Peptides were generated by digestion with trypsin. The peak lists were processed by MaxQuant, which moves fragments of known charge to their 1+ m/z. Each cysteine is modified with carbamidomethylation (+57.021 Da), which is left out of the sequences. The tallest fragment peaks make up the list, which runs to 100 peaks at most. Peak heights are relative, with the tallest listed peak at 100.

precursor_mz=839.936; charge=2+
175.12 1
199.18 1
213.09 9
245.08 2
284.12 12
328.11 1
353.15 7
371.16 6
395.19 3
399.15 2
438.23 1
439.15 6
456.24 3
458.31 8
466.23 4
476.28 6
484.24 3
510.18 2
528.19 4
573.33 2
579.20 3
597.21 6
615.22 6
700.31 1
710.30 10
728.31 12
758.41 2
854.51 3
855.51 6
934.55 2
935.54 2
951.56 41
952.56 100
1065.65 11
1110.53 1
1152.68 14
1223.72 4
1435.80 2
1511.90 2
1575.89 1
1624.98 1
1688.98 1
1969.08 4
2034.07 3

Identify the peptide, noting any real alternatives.
EDPDASLPPAIDGLLR
How sure: 99%
Next best: none in contention

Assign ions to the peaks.
y1 = 175.12; y4 = 458.31; y5 = 573.33; y8 = 854.51; y9 = 951.56; y9(2+) = 476.28; b2 = 245.08; b5 = 528.19; b6 = 615.22; b7 = 728.31; b4-H2O = 439.15; b5-H2O = 510.18; b6-H2O = 597.21; b7-H2O = 710.30; a7 = 700.31; int(PDA) = 284.12; int(DPD) = 328.11; int(PDAS) = 371.16; int(DPDA) = 399.15; int(PDASL) = 484.24

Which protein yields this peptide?
Poly(RC)-binding protein 1 (LOC104245087, A0A1U7YI78, Nicotiana sylvestris), residues 153 to 168; the same sequence is also encoded elsewhere (other genes: 2).

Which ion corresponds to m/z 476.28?
That peak, m/z 476.28, is y9(2+): the last 9 residues (PPAIDGLLR), charge 2+.

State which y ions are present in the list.
y1, y4, y5, y8 and y9.